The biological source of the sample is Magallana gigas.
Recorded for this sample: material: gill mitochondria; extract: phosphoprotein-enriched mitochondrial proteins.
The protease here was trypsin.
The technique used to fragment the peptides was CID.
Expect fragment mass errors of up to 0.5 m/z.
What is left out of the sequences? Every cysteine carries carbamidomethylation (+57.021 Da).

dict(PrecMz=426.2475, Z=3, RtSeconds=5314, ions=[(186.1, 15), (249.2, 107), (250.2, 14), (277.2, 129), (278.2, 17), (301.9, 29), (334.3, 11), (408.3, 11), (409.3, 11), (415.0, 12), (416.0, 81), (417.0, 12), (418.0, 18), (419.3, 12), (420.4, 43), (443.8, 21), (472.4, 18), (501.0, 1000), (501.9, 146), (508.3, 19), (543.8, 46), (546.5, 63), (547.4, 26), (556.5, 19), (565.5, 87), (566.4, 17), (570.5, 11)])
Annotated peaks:
- 249.2: a2
- 277.2: b2
- 301.9: y5^2
- 416.0: y7^2
- 420.4: p-H2O^3
- 501.0: y9^2
- 546.5: b5
- 547.4: b5 isotope
- 565.5: y10^2
Leading candidate: FEGIVESLVKR
Conf.: 99%
Alternatives: n/a
Modifications: none
Calculated mass: 1275.7187 Da
Share of listed intensity explained: 78%
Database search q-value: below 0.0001
Neutral mass: 1275.721 Da